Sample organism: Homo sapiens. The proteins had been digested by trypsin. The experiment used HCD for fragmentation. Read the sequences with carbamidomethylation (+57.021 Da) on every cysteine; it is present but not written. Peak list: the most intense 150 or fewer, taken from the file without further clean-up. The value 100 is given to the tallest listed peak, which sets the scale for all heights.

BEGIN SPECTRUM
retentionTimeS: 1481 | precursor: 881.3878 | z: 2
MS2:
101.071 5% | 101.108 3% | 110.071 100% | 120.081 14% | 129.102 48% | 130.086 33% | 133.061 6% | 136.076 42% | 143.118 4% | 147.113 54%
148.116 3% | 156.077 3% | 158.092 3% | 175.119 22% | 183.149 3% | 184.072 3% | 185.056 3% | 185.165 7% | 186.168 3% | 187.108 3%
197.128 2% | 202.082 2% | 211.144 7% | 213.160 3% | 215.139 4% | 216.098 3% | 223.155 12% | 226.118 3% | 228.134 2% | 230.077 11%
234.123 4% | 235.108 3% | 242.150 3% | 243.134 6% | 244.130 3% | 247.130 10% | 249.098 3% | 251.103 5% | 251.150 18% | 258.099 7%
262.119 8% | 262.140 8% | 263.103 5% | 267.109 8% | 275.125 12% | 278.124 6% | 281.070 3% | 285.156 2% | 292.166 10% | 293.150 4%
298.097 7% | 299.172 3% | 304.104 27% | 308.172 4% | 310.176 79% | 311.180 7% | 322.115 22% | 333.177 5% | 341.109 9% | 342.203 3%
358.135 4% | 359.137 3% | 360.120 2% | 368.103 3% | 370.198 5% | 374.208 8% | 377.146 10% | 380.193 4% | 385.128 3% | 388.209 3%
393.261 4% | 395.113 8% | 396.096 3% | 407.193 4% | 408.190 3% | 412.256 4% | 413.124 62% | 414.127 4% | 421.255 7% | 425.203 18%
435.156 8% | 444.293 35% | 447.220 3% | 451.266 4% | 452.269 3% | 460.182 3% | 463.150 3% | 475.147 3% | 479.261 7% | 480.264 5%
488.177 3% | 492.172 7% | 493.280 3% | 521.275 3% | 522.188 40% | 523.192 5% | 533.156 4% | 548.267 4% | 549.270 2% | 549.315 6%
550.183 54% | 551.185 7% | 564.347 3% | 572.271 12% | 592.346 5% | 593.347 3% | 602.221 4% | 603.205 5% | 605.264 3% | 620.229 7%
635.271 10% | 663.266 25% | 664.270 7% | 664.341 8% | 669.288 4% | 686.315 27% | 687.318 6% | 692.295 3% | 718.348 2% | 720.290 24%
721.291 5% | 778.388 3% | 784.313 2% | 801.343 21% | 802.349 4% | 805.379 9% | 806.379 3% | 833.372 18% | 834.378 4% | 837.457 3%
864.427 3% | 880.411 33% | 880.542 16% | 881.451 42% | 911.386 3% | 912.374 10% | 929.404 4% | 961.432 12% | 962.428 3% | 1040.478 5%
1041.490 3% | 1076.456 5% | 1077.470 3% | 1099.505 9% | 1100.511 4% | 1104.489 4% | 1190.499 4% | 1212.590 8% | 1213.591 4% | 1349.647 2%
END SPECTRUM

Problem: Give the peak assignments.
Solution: imm. Q = 101.071, imm. K = 101.108, imm. H = 110.071, imm. F = 120.081, y1-H2O = 129.102, y1-NH3 = 130.086, imm. Y = 136.076, y1 = 147.113, y1 13C = 148.116, internal-N[Deamidated]N-CO = 202.082, internal-HL-CO = 223.155, internal-N[Deamidated]N = 230.077, internal-NF-CO = 234.123, internal-FD-CO = 235.108, internal-IQ = 242.150, internal-HH-CO = 247.130, internal-HL = 251.150, internal-NF = 262.119, internal-FD = 263.103, internal-HH = 275.125, y2-H2O = 292.166, y2-NH3 = 293.150, internal-CH = 298.097, internal-GIQ = 299.172, internal-HLG = 308.172, y2 = 310.176, y2 13C = 311.180, internal-QN[Deamidated]N = 358.135, internal-N[Deamidated]NF = 377.146, a3 = 385.128, internal-HHL = 388.209, b3-H2O = 395.113, y3-H2O = 407.193, internal-LGIQ = 412.256, b3 = 413.124, b3 13C = 414.127, internal-HLGI = 421.255, y3 = 425.203, internal-CHH = 435.156, internal-N[Deamidated]NFD = 492.172, a4 = 522.188, a4 13C = 523.192, b4 = 550.183, b4 13C = 551.185, y4 = 572.271, a5 = 635.271, b5 = 663.266, b5 13C = 664.270, b11++ = 669.288, y5 = 686.315, y5 13C = 687.318, a6 = 692.295, b6 = 720.290, b6 13C = 721.291, y6-NH3 = 784.313, y6 = 801.343, y6 13C = 802.349, a7 = 805.379, a7 13C = 806.379, b7 = 833.372, b7 13C = 834.378, y7-H2O = 911.386, y7-NH3 = 912.374, y7 = 929.404, b8 = 961.432, b8 13C = 962.428, b9 = 1076.456, y9 = 1099.505, y9 13C = 1100.511, b10 = 1190.499, y10 = 1212.590, y10 13C = 1213.591, y11 = 1349.647

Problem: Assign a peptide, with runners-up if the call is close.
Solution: DCHHLGIQN[Deamidated]NFDYK, probability 99%